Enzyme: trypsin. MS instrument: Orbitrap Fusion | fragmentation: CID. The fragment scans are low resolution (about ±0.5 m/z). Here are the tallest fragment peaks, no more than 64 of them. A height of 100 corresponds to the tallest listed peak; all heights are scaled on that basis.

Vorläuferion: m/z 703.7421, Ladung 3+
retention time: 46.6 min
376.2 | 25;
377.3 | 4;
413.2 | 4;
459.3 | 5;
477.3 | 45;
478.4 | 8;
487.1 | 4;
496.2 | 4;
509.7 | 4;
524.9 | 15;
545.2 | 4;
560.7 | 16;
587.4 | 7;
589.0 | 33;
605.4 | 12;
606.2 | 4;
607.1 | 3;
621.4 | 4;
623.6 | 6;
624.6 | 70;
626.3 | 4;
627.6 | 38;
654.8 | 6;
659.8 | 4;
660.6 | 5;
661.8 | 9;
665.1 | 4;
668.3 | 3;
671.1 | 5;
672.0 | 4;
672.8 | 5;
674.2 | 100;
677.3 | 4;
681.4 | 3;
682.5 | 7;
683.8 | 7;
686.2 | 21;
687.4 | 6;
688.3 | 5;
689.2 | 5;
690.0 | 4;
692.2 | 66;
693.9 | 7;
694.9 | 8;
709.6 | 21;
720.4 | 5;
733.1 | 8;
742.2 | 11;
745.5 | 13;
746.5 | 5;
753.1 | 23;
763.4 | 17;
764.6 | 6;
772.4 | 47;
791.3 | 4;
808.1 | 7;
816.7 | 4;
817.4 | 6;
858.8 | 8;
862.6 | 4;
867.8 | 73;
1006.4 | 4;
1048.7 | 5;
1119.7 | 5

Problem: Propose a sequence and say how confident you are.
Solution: [+229.1629]-GATPAPPGK[+42.0106]AGAVASQTK[+229.1629] (99%)

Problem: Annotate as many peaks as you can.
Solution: [(376.2, "y1"), (377.3, "y1 13C"), (477.3, "y2"), (478.4, "y2 13C"), (524.9, "b9(2+)"), (560.7, "b10(2+)"), (587.4, "y3-H2O"), (589.0, "b11(2+)"), (605.4, "y3"), (606.2, "y3 13C"), (624.6, "b12(2+)"), (674.2, "b13(2+)"), (692.2, "y4"), (709.6, "b14(2+)"), (742.2, "y13(2+)"), (745.5, "y5-H2O"), (753.1, "b15(2+)"), (763.4, "y5"), (764.6, "y5 13C"), (858.8, "b17-H2O(2+) or b17-NH3(2+)"), (862.6, "y6"), (867.8, "b17(2+)"), (1048.7, "b9"), (1119.7, "b10")]

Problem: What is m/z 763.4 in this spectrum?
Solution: Assignment for m/z 763.4: y5, i.e. the last 5 residues (ASQTK), charge 1+.

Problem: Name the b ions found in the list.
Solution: b9, b10, b11, b12, b13, b14, b15 and b17.